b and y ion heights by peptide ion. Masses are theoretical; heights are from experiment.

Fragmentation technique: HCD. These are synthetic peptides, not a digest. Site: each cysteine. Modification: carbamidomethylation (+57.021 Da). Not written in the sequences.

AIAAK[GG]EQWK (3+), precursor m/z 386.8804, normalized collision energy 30
(147.113 : 59) (y1)
(185.128 : 74) (b2)
(256.166 : 11) (b3)
(333.192 : 70) (y2)
(416.719 : 31) (y5^2+)
(452.238 : 43) (y6^2+)
(461.251 : 28) (y3)
(487.756 : 19) (y7^2+)
(590.293 : 100) (y4)
(832.431 : 47) (y5)
(903.468 : 17) (y6)
(974.505 : 6) (y7)

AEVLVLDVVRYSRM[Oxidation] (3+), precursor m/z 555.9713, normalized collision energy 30
(201.087 : 66) (b2)
(300.155 : 27) (b3)
(413.239 : 7) (b4)
(463.747 : 10) (y7^2+)
(521.261 : 10) (y8^2+)
(577.803 : 45) (y9^2+)
(627.337 : 81) (y10^2+)
(683.879 : 100) (y11^2+)
(733.413 : 79) (y12^2+)
(797.935 : 6) (y13^2+)

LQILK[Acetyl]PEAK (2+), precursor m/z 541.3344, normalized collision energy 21
(147.113 : 3) (y1)
(218.150 : 3) (y2)
(242.150 : 84) (b2)
(355.234 : 24) (b3)
(420.763 : 9) (y7^2+)
(444.245 : 25) (y4)
(468.318 : 7) (b4)
(484.792 : 12) (y8^2+)
(614.351 : 20) (y5)
(638.424 : 10) (b5)
(727.435 : 47) (y6)
(840.519 : 100) (y7)
(864.519 : 1) (b7)
(935.556 : 2) (b8)
(968.578 : 1) (y8)

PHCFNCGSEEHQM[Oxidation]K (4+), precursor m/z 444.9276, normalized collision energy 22
(235.119 : 15) (b2)
(271.613 : 3) (b4^2+)
(294.148 : 2) (y2)
(328.634 : 31) (b5^2+)
(344.658 : 7) (y5^2+)
(374.483 : 17) (y9^3+)
(395.150 : 14) (b3)
(408.649 : 14) (b6^2+)
(412.497 : 5) (y10^3+)
(422.207 : 2) (y3)
(437.160 : 3) (b7^2+)
(452.695 : 28) (y7^2+)
(461.520 : 2) (y11^3+)
(481.206 : 100) (y8^2+)
(514.864 : 5) (y12^3+)
(542.218 : 12) (b4)
(544.199 : 1) (b13^3+)
(559.266 : 5) (y4)
(560.550 : 1) (y13^3+)
(561.221 : 73) (y9^2+)
(609.719 : 13) (b10^2+)
(618.243 : 10) (y10^2+)
(656.261 : 15) (b5)
(688.308 : 1) (y5)

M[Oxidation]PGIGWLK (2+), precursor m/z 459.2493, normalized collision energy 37
(147.113 : 100) (y1)
(245.095 : 25) (b2)
(260.197 : 63) (y2)
(302.117 : 9) (b3)
(385.732 : 25) (y7^2+)
(415.201 : 5) (b4)
(446.276 : 13) (y3)
(472.222 : 5) (b5)
(503.298 : 45) (y4)
(616.382 : 13) (y5)
(658.302 : 3) (b6)
(673.403 : 43) (y6)
(770.456 : 26) (y7)

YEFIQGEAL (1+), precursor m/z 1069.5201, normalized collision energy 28
(203.139 : 5) (y2)
(293.113 : 63) (b2)
(440.182 : 100) (b3)
(517.262 : 31) (y5)
(553.266 : 25) (b4)
(630.346 : 10) (y6)
(681.324 : 15) (b5)
(738.346 : 11) (b6)
(777.414 : 3) (y7)
(867.388 : 15) (b7)
(938.425 : 11) (b8)

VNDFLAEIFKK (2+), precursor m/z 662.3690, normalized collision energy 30
(147.113 : 18) (y1)
(214.119 : 26) (b2)
(275.208 : 19) (y2)
(329.146 : 38) (b3)
(422.276 : 26) (y3)
(476.214 : 20) (b4)
(498.300 : 12) (y8^2+)
(535.360 : 18) (y4)
(555.813 : 27) (y9^2+)
(589.298 : 11) (b5)
(660.335 : 5) (b6)
(664.403 : 28) (y5)
(735.440 : 100) (y6)
(789.378 : 9) (b7)
(848.524 : 81) (y7)
(902.462 : 5) (b8)
(995.592 : 50) (y8)
(1110.619 : 71) (y9)

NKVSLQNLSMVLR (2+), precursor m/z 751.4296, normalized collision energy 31
(175.119 : 7) (y1)
(288.203 : 5) (y2)
(342.214 : 19) (b3)
(387.271 : 5) (y3)
(429.246 : 9) (b4)
(518.312 : 4) (y4)
(542.330 : 5) (b5)
(605.344 : 14) (y5)
(670.388 : 5) (b6)
(694.408 : 15) (y12^2+)
(718.428 : 7) (y6)
(784.431 : 1) (b7)
(832.471 : 19) (y7)
(897.515 : 2) (b8)
(960.530 : 26) (y8)
(984.547 : 1) (b9)
(1073.614 : 17) (y9)
(1115.588 : 1) (b10)
(1160.646 : 100) (y10)
(1259.714 : 11) (y11)

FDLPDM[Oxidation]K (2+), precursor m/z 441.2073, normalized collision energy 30
(147.113 : 9) (y1)
(253.618 : 3) (y4^2+)
(263.103 : 60) (b2)
(294.148 : 36) (y2)
(310.160 : 4) (y5^2+)
(376.187 : 3) (b3)
(409.175 : 9) (y3)
(506.228 : 100) (y4)
(619.312 : 37) (y5)
(734.339 : 22) (y6)

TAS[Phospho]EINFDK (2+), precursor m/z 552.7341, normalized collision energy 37
(147.113 : 68) (y1)
(173.092 : 58) (b2)
(262.140 : 57) (y2)
(340.090 : 4) (b3)
(383.193 : 4) (y6^2+)
(409.208 : 67) (y3)
(523.251 : 100) (y4)
(636.335 : 64) (y5)
(765.378 : 22) (y6)
(932.376 : 6) (y7)

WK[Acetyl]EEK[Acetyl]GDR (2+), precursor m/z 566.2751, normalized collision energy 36
(175.119 : 39) (y1)
(347.167 : 17) (y3)
(357.192 : 8) (b2)
(486.235 : 3) (b3)
(517.273 : 28) (y4)
(646.315 : 33) (y5)
(775.358 : 100) (y6)
(945.464 : 79) (y7)